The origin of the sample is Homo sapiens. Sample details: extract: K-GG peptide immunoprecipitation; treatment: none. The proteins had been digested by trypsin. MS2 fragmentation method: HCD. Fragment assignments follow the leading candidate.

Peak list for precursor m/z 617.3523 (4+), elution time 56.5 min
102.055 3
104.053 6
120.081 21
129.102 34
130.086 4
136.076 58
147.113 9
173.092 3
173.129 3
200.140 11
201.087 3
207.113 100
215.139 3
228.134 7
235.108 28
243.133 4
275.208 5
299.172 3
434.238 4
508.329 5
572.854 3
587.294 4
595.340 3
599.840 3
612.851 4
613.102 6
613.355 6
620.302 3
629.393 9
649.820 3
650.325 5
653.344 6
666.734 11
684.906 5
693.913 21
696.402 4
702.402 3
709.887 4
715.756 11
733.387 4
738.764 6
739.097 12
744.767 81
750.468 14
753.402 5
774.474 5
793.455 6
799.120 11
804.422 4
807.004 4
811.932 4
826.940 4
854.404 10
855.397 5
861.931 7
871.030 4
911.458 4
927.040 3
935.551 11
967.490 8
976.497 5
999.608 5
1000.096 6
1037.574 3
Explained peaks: 147.11 (y1 +K), 275.21 (y2 +K), 774.47 (y6), 508.33 (y8²⁺ +LK), 572.85 (y9²⁺ +E), 629.39 (y10²⁺ +L), 693.91 (y11²⁺ +E), 807.00 (y13²⁺ +II), 871.03 (y14²⁺ +Q), 935.55 (y15²⁺ +E), 999.61 (y16²⁺ +K), 666.73 (y16³⁺), 715.76 (y17³⁺ +F), 744.77 (y18³⁺ +S), 799.12 (y19³⁺ +Y), 235.11 (b2 +AY), 854.40 (b7), 967.49 (b8 +I), 129.10 (y1-H2O), 130.09 (y1-NH3), 684.91 (y11-H2O²⁺), 927.04 (y15-NH3²⁺), 653.34 (b11-NH3²⁺), 207.11 (a2), 612.85 (precursor-H2O⁴⁺), 613.10 (precursor-NH3⁴⁺), 215.14 (int(IE-CO)), 243.13 (int(IE)), 102.06 (imm E), 120.08 (imm F), 136.08 (imm Y), 613.36 (precursor-NH3⁴⁺+i)
Match: AYSFKEQIIELELKEEIKKK
Assignment confidence: 0.99
Chemical formula: C114H188N26O34; Calculated monoisotopic mass: 2465.3781 Da; Error: +0.8 ppm; Share of listed intensity explained: 75%; Cleavages seen: 15 of 19; Source protein: Stalled ribosome sensor GCN1 (GCN1, Q92616); Organism: Homo sapiens